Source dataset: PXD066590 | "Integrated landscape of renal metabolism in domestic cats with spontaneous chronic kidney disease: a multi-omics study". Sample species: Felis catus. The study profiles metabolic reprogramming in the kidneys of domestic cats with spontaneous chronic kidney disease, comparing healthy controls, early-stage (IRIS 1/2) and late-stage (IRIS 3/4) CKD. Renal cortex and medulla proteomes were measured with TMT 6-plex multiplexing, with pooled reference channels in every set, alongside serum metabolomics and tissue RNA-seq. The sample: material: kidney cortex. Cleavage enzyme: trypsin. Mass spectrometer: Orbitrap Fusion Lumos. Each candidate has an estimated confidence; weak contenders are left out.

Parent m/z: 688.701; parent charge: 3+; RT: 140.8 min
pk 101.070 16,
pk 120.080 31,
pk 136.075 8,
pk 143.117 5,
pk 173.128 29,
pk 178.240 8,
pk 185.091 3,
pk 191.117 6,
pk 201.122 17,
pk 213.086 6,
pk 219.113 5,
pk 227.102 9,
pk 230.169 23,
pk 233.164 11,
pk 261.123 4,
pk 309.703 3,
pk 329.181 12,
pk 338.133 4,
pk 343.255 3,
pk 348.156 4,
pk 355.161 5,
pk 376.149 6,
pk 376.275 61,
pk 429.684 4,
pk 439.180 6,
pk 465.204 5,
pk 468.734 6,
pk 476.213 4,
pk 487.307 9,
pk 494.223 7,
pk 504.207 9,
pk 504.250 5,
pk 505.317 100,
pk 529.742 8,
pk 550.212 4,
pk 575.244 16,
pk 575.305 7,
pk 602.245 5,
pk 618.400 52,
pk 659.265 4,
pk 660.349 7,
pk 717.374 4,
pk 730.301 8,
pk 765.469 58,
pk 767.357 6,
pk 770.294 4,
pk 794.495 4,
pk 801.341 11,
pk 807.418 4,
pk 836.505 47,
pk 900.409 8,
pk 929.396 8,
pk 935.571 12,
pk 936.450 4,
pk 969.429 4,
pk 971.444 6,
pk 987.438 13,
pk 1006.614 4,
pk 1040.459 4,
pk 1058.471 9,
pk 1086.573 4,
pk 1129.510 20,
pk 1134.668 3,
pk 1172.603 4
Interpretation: TVQPEPDYGAAVAFLEK(+229.16) (confidence 0.99)
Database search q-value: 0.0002
Stretches of unproven order: T1-V2, P4-D7
What each peak is: 101.07 -> imm(Q), 120.08 -> imm(F), 136.08 -> imm(Y), 173.13 -> a2, 185.09 -> PD-CO internal, 191.12 -> AF-CO internal, 201.12 -> b2, 213.09 -> PD internal, 219.11 -> AF internal, 227.10 -> PE internal, 230.17 -> intact tag, 309.70 -> y3 2+, 329.18 -> b3, 355.16 -> QPE internal, 376.15 -> PDY internal, 376.28 -> y1, 439.18 -> PEPD internal, 487.31 -> y2-H2O, 504.21 -> PDYGA internal, 505.32 -> y2, 575.24 -> PDYGAA internal, 602.25 -> PEPDY internal, 618.40 -> y3, 659.27 -> PEPDYG internal, 765.47 -> y4, 767.36 -> b7, 836.51 -> y5, 935.57 -> y6, 969.43 -> b9-H2O, 987.44 -> b9, 1006.61 -> y7, 1040.46 -> b10-H2O, 1058.47 -> b10, 1129.51 -> b11, 1134.67 -> y9